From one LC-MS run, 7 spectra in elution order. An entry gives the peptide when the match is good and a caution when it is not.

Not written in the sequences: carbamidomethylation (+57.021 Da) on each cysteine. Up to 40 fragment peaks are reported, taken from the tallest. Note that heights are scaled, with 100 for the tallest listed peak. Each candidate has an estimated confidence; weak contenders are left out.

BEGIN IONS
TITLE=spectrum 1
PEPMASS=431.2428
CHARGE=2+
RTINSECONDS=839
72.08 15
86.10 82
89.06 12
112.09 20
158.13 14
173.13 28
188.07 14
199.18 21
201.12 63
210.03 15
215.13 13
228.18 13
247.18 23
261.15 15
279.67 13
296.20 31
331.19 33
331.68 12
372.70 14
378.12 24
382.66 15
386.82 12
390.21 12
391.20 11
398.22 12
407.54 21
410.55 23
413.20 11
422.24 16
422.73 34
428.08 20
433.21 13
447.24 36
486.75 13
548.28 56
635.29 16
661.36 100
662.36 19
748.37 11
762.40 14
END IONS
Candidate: VTITGSQR, high
Modified residues: none
Calculated monoisotopic mass: 860.4716 Da
Matched intensity: 57%
Precursor neutral mass: 860.471 Da
Ion assignments: 390.21: y(3) | 447.24: y(4) | 548.28: y(5) | 661.36: y(6) | 331.19: y(6)++ | 762.40: y(7) | 201.12: b(2) | 372.70: y(7)-H2O++ | 296.20: b(3)-H2O | 173.13: a(2) | 422.24: prec-H2O++ | 422.73: prec-NH3++ | 72.08: imm. V | 86.10: imm. L/I

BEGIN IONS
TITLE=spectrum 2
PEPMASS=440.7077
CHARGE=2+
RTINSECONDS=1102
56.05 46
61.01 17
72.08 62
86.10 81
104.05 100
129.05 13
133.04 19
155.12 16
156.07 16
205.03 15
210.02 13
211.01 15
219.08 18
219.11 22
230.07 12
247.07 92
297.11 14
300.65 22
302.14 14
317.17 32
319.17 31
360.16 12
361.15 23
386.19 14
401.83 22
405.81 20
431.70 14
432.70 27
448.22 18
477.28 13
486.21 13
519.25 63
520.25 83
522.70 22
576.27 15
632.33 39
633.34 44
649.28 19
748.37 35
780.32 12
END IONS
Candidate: no peptide assigned
Precursor neutral mass: 879.401 Da

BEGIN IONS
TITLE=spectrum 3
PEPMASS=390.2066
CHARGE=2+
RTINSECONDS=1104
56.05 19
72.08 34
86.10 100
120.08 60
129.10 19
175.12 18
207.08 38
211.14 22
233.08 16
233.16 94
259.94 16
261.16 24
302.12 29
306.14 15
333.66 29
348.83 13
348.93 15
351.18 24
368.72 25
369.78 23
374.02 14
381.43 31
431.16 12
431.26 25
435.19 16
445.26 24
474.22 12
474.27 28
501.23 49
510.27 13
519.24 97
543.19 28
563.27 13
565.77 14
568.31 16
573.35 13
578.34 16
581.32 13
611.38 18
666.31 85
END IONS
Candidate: unidentified
Precursor neutral mass: 778.399 Da

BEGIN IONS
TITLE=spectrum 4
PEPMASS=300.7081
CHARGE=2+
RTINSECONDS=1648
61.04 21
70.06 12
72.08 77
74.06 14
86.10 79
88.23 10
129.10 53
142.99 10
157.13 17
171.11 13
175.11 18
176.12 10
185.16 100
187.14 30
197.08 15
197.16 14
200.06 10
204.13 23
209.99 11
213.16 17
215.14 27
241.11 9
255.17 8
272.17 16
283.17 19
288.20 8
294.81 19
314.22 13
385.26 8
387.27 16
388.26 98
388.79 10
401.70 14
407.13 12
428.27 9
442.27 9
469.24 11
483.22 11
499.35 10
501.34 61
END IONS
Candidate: unknown
Precursor neutral mass: 599.402 Da

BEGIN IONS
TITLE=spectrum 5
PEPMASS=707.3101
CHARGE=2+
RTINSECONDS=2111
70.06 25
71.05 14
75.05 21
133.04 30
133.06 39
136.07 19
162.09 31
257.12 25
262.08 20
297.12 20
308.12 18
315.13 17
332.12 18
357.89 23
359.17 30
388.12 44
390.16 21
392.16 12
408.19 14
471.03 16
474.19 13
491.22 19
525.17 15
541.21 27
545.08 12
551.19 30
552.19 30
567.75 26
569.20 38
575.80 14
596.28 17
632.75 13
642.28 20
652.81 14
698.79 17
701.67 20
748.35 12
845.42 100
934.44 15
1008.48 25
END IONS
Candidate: no confident match
Precursor neutral mass: 1412.606 Da

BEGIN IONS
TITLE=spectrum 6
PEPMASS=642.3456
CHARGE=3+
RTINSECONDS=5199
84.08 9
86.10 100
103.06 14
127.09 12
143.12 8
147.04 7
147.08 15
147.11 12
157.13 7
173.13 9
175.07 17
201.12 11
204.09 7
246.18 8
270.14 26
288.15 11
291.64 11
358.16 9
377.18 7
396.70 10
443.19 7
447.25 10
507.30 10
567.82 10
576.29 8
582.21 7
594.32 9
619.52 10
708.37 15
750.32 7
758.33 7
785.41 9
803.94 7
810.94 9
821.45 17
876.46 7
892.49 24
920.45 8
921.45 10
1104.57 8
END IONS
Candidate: no peptide assigned
Precursor neutral mass: 1924.015 Da

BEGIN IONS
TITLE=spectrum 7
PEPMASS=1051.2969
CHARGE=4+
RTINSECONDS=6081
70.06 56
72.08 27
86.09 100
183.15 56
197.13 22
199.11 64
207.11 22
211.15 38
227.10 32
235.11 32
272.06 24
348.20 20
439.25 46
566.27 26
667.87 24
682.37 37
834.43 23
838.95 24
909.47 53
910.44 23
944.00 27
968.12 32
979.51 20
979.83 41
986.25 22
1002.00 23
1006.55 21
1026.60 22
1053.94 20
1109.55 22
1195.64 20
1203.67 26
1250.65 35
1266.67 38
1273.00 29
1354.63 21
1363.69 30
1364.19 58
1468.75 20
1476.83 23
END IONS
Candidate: unassigned
Precursor neutral mass: 4201.158 Da

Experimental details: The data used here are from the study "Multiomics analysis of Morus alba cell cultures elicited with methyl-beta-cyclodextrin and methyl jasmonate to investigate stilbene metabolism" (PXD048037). Sampled organism(s): Morus alba. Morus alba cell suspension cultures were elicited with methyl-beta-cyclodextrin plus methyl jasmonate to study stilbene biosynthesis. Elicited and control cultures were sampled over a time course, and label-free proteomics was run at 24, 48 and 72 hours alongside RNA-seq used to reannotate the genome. Recorded for this sample: material: suspension culture cells; extract: total protein, phenol extraction, tryptic digest. The digestion used trypsin. The instrument in this experiment was 6550 iFunnel Q-TOF LC/MS; ions were fragmented by CID.